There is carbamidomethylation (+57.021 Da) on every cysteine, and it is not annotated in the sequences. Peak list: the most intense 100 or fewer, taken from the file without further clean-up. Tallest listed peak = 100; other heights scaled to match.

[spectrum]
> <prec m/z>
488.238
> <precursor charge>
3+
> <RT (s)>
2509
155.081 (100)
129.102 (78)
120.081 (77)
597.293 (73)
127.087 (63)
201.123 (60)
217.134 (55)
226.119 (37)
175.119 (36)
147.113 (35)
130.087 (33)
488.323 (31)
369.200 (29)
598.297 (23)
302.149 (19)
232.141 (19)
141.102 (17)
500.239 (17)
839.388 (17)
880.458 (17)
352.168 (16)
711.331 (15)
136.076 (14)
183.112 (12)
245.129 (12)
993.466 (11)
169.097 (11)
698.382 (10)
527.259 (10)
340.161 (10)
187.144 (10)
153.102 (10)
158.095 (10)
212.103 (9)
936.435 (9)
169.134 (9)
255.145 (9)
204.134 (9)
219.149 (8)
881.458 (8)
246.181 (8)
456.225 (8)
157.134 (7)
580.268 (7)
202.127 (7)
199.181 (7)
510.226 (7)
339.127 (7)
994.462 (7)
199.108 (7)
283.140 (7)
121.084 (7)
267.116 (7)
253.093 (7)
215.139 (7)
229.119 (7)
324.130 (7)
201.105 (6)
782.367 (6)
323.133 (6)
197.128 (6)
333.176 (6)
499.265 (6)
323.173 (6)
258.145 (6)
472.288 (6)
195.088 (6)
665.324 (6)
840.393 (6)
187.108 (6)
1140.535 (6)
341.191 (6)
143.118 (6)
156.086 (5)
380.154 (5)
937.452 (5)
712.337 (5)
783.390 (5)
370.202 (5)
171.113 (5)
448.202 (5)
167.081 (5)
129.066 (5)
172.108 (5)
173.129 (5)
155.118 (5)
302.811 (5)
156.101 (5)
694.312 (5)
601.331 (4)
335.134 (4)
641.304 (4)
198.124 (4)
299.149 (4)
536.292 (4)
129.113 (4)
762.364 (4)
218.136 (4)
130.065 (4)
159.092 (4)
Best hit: (+26)-AGAPFGPGANPMHGR - 90%
Modified residues: an acetaldehyde adduct on the N-terminus; Calculated monoisotopic mass: 1461.6936 Da; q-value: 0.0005; Taxon: Proteus mirabilis; Residues the ladder does not order: A1-G2
Marked peaks: 120.081 -> immonium F | 121.084 -> immonium F isotope | 127.087 -> a(2) | 129.066 -> internal-GA | 129.113 -> immonium R | 141.102 -> internal-AP-CO | 155.081 -> b(2) | 156.086 -> b(2) isotope | 158.095 -> y(1)-NH3 | 169.097 -> internal-AP | 175.119 -> y(1) | 195.088 -> internal-HG | 198.124 -> a(3) | 212.103 -> internal-NP | 217.134 -> internal-PF-CO | 218.136 -> internal-PF-CO isotope | 226.119 -> b(3) | 232.141 -> y(2) | 245.129 -> internal-PF | 283.140 -> internal-ANP | 299.149 -> y(5)^2+ | 302.149 -> internal-PFG | 323.173 -> b(4) | 340.161 -> internal-PGAN | 352.168 -> y(3)-NH3 | 369.200 -> y(3) | 370.202 -> y(3) isotope | 456.225 -> internal-PFGPG | 499.265 -> a(6) | 500.239 -> y(4) | 527.259 -> b(6) | 580.268 -> y(5)-NH3 | 597.293 -> y(5) | 598.297 -> y(5) isotope | 694.312 -> y(6)-NH3 | 711.331 -> y(6) | 712.337 -> y(6) isotope | 782.367 -> y(7) | 839.388 -> y(8) | 840.393 -> y(8) isotope | 936.435 -> y(9) | 993.466 -> y(10) | 994.462 -> y(10) isotope | 1140.535 -> y(11)

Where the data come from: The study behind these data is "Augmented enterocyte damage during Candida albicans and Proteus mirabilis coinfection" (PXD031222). The study covers Candida albicans and Proteus mirabilis HI4320. Sample details: strain: HI4320; medium: KBM cell culture medium; treatment: none (unconditioned medium); time: 5 h. Protease used: trypsin. The instrument used was Q Exactive HF.